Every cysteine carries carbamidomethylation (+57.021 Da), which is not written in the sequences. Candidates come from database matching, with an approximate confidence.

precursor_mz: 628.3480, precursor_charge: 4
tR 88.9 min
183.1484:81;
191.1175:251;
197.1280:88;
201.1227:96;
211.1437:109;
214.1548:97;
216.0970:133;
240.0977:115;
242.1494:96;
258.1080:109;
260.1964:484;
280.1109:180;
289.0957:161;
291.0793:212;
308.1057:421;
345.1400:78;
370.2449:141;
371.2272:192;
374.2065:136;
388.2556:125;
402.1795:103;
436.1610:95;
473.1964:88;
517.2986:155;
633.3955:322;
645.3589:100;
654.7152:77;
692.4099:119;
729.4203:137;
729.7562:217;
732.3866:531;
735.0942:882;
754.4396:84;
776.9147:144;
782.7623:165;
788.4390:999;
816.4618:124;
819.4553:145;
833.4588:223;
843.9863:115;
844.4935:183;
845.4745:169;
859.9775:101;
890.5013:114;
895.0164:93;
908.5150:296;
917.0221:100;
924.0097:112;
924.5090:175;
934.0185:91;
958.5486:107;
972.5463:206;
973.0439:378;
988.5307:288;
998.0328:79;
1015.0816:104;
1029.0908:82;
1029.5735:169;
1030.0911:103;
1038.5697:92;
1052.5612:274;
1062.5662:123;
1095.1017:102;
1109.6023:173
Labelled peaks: 260.1964 y2 | 388.2556 y3 | 517.2986 y4 | 645.3589 y5 | 732.3866 y6 | 845.4745 y7 | 958.5486 y8 | 654.7152 y16^3 | 692.4099 y17^3 | 735.0942 y18^3 | 788.4390 y19^3 | 308.1057 b2 | 436.1610 b3 | 776.9147 b12^2 | 833.4588 b13^2 | 370.2449 y3-H2O | 371.2272 y3-NH3 | 973.0439 y16-NH3^2 | 924.5090 b15-H2O^2 | 988.5307 b16-H2O^2 | 280.1109 a2 | 201.1227 internal-LS | 214.1548 internal-QL-CO | 216.0970 internal-SQ | 240.0977 internal-QE-H2O | 242.1494 internal-QL | 258.1080 internal-QE | 289.0957 internal-CQ | 345.1400 internal-SQE | 402.1795 internal-CQL | 473.1964 internal-SQEQ
Possible identities: {"FCQLLWRPRPPTLLSQEQIK": "high, 99%"}
Modified residues: only the fixed ones | Chemical formula: C115H184N32O29S | Theoretical neutral mass: 2509.3628 Da | Error: +0.0 ppm | Matched intensity: 60% | Bond coverage: 11 of 19 | Protein match: Eukaryotic translation initiation factor 3 subunit B (EIF3B, P55884) | Order taken from the database: L5-T12, I19-K20

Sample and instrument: The sample is from Homo sapiens. The protease here was trypsin. Precursors were fragmented using HCD.